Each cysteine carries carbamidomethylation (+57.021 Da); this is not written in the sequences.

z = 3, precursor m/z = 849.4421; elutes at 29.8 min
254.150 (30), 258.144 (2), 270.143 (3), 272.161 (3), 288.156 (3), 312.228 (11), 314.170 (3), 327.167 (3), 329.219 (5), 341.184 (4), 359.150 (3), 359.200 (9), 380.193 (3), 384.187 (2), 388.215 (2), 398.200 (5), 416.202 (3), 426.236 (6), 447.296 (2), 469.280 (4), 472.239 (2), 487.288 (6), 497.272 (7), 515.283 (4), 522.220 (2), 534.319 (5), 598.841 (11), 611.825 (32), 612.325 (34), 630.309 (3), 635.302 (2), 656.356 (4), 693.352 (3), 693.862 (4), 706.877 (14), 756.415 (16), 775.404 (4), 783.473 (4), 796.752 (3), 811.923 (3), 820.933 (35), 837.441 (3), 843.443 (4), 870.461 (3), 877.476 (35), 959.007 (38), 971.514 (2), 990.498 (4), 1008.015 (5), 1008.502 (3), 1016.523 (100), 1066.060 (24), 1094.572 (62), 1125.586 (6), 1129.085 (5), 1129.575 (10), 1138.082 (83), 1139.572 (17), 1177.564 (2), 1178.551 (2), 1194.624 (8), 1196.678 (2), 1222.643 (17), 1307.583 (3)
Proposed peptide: ASLSGVDYLEVTDEQRPLIVGER
Estimated confidence: very high
Modifications: none
Elemental formula: C110H180N30O39
Calculated mass: 2545.3024 Da
Taxon: Myxococcus xanthus
Stretches of unproven order: A1-S2, Q15-R16, P17-R23
Marked peaks:
  1016.523 y17 2+
  1138.082 y20 2+
  1094.572 y19 2+
  959.007 y16 2+
  877.476 y15 2+
  820.933 y14 2+
  254.150 b3-H2O
  1066.060 y18 2+
  756.415 y13 2+
  706.877 y12 2+
  598.841 y10 2+
  1129.575 y20-NH3 2+
  1194.624 y21 2+
  497.272 b6-H2O
  487.288 a6
  1129.085 y20-H2O 2+
  534.319 y9 2+
  398.200 b5-H2O
  1008.015 y17-NH3 2+
  783.473 y7
  656.356 y11 2+
  341.184 b4-H2O
  515.283 b6
  843.443 prec-H2O 3+
  288.156 internal SLS
  796.752 y21 3+
  272.161 b3
  630.309 b7
  811.923 y14-H2O 2+
  270.143 internal SLS-H2O
  1196.678 y10
  258.144 internal LSG
Likely also present: LVVYPPGTPELDAVAR (2+), giving b3 312.228, y9 971.514, y11 1125.586, y12 1222.643

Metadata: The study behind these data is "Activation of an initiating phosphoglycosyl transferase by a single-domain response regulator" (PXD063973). Source organism: Myxococcus xanthus DK 1622. Conditions of this sample: strain: DK1622 background; material: cells. The protease used was trypsin. Setup: Orbitrap Exploris 480, HCD.